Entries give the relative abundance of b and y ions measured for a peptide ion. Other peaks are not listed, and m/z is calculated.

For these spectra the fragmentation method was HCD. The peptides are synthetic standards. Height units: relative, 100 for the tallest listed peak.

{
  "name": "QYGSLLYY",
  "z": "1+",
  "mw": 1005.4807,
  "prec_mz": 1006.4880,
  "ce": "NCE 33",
  "mz_values": [182.081, 292.129, 345.145, 349.151, 436.183, 458.229, 549.267, 662.351, 825.414],
  "intensity_values": [7, 100, 63, 53, 80, 7, 80, 43, 17],
  "label": ["y1", "b2", "y2", "b3", "b4", "y3", "b5", "b6", "b7"]
}

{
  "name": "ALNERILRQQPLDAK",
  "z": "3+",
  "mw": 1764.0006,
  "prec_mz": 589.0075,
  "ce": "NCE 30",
  "mz_values": [147.113, 218.150, 611.854, 716.923, 774.436, 809.955],
  "intensity_values": [12, 54, 5, 3, 100, 10],
  "label": ["y1", "y2", "b10(2+)", "b12(2+)", "b13(2+)", "b14(2+)"]
}

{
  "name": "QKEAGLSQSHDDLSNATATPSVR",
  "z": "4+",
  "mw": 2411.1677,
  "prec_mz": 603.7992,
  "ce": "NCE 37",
  "mz_values": [175.119, 229.640, 257.161, 274.187, 280.164, 361.219, 386.203, 458.272, 559.320, 591.281, 630.357, 648.794, 652.308, 673.831, 705.336, 731.405, 748.852, 802.442, 805.874, 841.392],
  "intensity_values": [14, 21, 5, 3, 5, 14, 6, 100, 44, 3, 62, 8, 1, 1, 5, 28, 4, 6, 8, 3],
  "label": ["y1", "y4(2+)", "b2", "y2", "y5(2+)", "y3", "b3", "y4", "y5", "b11(2+)", "y6", "b12(2+)", "b19(3+)", "y13(2+)", "b13(2+)", "y7", "b14(2+)", "y8", "b15(2+)", "b16(2+)"]
}

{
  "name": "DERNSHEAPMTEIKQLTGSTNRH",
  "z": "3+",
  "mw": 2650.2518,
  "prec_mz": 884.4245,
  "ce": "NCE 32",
  "mz_values": [156.077, 370.160, 434.681, 470.199, 518.726, 527.268, 571.307, 584.246, 602.253, 614.300, 627.849, 634.770, 671.322, 699.291, 739.312, 755.833, 772.370, 808.415, 819.881, 856.941, 868.354, 883.910, 885.454, 892.460, 939.391, 990.976, 1013.512, 1141.607, 1167.485, 1248.598, 1254.691, 1397.575],
  "intensity_values": [44, 6, 18, 47, 21, 9, 26, 24, 6, 9, 9, 15, 44, 100, 18, 29, 85, 6, 18, 21, 38, 65, 76, 9, 79, 9, 82, 41, 6, 3, 6, 12],
  "label": ["y1", "b6(2+)", "b7(2+)", "b8(2+)", "b9(2+)", "y4", "y10(2+)", "b10(2+)", "b5", "y5", "y11(2+)", "b11(2+)", "y6", "b12(2+)", "b6", "b13(2+)", "y7", "y14(2+)", "b14(2+)", "y15(2+)", "b7", "b15(2+)", "y8", "y16(2+)", "b8", "b17(2+)", "y9", "y10", "b10", "b22(2+)", "y11", "b12"]
}